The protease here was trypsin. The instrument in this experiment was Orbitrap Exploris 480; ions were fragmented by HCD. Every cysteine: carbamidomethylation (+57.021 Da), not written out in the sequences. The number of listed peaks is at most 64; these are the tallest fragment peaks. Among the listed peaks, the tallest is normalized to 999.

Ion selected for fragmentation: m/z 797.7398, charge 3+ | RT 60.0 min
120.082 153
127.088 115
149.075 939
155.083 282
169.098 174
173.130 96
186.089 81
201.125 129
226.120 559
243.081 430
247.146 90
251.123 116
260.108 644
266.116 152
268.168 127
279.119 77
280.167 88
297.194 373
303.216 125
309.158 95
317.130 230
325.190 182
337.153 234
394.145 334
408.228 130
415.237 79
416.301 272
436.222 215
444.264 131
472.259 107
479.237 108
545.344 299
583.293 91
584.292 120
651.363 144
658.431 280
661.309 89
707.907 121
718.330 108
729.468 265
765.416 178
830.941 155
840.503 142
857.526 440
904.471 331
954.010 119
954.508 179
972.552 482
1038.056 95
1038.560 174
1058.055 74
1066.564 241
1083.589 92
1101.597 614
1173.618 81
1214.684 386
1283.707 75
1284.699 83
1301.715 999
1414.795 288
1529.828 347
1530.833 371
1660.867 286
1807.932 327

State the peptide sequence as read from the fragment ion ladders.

Neutral mass 2390.198 Da (precursor m/z 797.7398, 3+).

The y series goes from the C-terminus, and its starting value is water plus a proton (19.018):
y2 303.216: +284.198 = maybe K + R; order not shown
y3 416.301: +113.085 = L/I
y4 545.344: +129.043 = E
y5 658.431: +113.087 = L/I
y6 729.468: +71.037 = A
y7 857.526: +128.058 = Q
y8 972.552: +115.026 = D
y9 1101.597: +129.045 = E
y10 1214.684: +113.087 = L/I
y11 1301.715: +87.031 = S
y12 1414.795: +113.080 = L/I
y13 1529.828: +115.033 = D
y14 1660.867: +131.039 = M
y15 1807.932: +147.065 = F
MH+ - last y ion: 583.27 = an unresolved gap

b ions: N-terminus first, starting mass one proton (1.007):
b2 260.108: +259.101 = maybe C(+57.02) + V, or M + Q; order not shown
b3 317.130: +57.022 = G
b? 584.292: +267.162 = an unresolved gap

Combined: <259.101>G<267.162>FMDLSLEDQALEL<284.198>. These steps give only the mass of each gap. Leu and Ile weigh the same, so both are written L.

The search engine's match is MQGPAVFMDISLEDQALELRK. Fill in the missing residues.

The gap of 259.101 is MQ, calculated 259.099.
The gap of 267.162 is PAV, calculated 267.158.
The gap of 284.198 is RK, calculated 284.196.
Its calculated mass is 2390.197 Da, and the precursor gives 2390.198.

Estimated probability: 0.99
Fragment ions:
mz,ion
303.216,y2+
416.301,y3+
545.344,y4+
658.431,y5+
729.468,y6+
857.526,y7+
972.552,y8+
1101.597,y9+
1214.684,y10+
1301.715,y11+
651.363,y11++
1414.795,y12+
707.907,y12++
1529.828,y13+
765.416,y13++
1660.867,y14+
830.941,y14++
1807.932,y15+
904.471,y15++
954.010,y16++
1038.056,y18++
1066.564,y19++
260.108,b2+
317.130,b3+
584.292,b6+
840.503,y7-NH3+
1083.589,y9-H2O+
1283.707,y11-H2O+
1284.699,y11-NH3+
1058.055,y19-NH3++
243.081,b2-NH3+
127.088,GP-CO internal
155.083,GP internal
169.098,PA internal
173.130,IS-CO internal
186.089,QG internal
201.125,IS internal
226.120,GPA internal
247.146,VF internal
251.123,FM-CO internal
268.168,PAV internal
279.119,FM internal
325.190,GPAV internal
394.145,FMD internal
415.237,PAVF internal
661.309,PAVFMD internal
120.082,imm(F)
954.508,y16++ isotope
1038.560,y18++ isotope
1530.833,y13+ isotope